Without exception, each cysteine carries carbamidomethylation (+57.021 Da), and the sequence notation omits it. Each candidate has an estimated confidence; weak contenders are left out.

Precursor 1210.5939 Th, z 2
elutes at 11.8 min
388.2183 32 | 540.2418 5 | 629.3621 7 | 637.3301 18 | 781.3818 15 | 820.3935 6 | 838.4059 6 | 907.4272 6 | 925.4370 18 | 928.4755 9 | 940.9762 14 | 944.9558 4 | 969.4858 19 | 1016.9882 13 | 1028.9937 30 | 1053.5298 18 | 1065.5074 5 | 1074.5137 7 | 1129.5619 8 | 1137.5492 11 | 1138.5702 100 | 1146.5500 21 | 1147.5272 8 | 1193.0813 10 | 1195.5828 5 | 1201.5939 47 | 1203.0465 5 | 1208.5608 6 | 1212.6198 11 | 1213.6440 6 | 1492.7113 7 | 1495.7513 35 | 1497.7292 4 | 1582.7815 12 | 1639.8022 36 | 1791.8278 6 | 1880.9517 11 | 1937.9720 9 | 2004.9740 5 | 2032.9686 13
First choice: GSP(+15.99)GPAGP(+15.99)KGSPGEAGRP(+15.99)GEAGLP(+15.99)GAK
Probability correct: 40%
Other possibilities: something else, probability 60%
Measured neutral mass: 2419.173 Da
Marked peaks:
388.2183,y4
540.2418,b7
629.3621,y7
781.3818,b9
838.4059,b10
907.4272,b11-H2O
925.4370,b11
928.4755,y10
940.9762,y20^2+
969.4858,y21^2+
1016.9882,b23^2+
1053.5298,y23^2+
1129.5619,y25-H2O^2+
1137.5492,b26^2+
1138.5702,y25^2+
1201.5939,parent-H2O^2+
1208.5608,b14
1212.6198,y13
1492.7113,b17
1495.7513,y16
1582.7815,y17
1639.8022,y18
1791.8278,b20
1880.9517,y20
1937.9720,y21
2004.9740,a23
2032.9686,b23

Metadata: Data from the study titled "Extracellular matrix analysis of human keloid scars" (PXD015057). Biological source: Homo sapiens. Sample details: material: dermis (de-epithelialized skin); extract: 4 M guanidine hydrochloride (integral ECM fraction). Protease used: trypsin. Note that the instrument was Q Exactive.